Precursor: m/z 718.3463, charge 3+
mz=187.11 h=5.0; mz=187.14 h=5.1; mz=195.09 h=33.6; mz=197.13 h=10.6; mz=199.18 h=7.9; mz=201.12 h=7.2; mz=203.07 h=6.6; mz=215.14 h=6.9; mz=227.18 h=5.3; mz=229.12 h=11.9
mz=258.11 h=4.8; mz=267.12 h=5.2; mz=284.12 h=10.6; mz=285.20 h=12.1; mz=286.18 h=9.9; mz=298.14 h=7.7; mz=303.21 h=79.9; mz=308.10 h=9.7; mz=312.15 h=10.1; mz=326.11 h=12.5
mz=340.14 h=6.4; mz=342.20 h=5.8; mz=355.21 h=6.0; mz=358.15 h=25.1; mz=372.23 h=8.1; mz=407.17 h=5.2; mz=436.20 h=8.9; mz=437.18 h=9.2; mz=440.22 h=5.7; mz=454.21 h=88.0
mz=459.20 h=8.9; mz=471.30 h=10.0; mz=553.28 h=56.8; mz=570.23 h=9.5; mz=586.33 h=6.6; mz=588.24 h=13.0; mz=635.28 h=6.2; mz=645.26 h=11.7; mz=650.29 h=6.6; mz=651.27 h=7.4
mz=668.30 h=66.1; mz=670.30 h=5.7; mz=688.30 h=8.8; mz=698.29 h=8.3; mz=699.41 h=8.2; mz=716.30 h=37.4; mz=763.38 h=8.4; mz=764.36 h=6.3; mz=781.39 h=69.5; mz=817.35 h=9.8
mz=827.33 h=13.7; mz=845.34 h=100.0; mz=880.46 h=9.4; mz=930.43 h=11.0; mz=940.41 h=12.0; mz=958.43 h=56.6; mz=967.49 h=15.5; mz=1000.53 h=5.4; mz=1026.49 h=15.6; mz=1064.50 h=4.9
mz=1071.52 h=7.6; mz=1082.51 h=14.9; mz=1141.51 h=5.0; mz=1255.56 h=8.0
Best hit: GHYTEGAELIDSVLDVC(+47.98)RK
Confidence: 0.65
Fragment assignments: 303.21 y2 | 454.21 y3 | 553.28 y4 | 668.30 y5 | 781.39 y6 | 880.46 y7 | 967.49 y8 | 1082.51 y9 | 195.09 b2 | 358.15 b3 | 459.20 b4 | 588.24 b5 | 645.26 b6 | 716.30 b7 | 845.34 b8 | 958.43 b9 | 285.20 y2-H2O | 286.18 y2-NH3 | 436.20 y3-H2O | 437.18 y3-NH3 | 650.29 y5-H2O | 651.27 y5-NH3 | 763.38 y6-H2O | 764.36 y6-NH3 | 1064.50 y9-H2O | 340.14 b3-H2O | 570.23 b5-H2O | 698.29 b7-H2O | 827.33 b8-H2O | 940.41 b9-H2O | 1255.56 b12-H2O | 688.30 a7 | 817.35 a8 | 930.43 a9 | 187.11 internal SV | 199.18 internal LI-CO | 201.12 internal ID-CO | 203.07 internal DS | 227.18 internal LI | 229.12 internal ID | 258.11 internal EGA | 308.10 internal C(+47.98)R | 342.20 internal LID | 407.17 internal VC(+47.98)R

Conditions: Species of origin: Leishmania mexicana MHOM/GT/2001/U1103. Promastigotes extracted with 1% octylglucoside, then 1M NaCl; flagellar skeletons purified by sucrose gradient centrifugation; FASP tryptic digestion; LC-MS/MS on Q Exactive; label-free quantitation (SINQ). Sample details: strain: MHOM/GT/2001/U1103 Cas9 T7; material: flagellar skeletons (axonemes) of promastigotes; genotype: parental (Cas9 T7); extract: detergent- and salt-insoluble flagellar skeleton fraction. Digest: trypsin. Mass spectrometer: Q Exactive. Fragmentation method: HCD.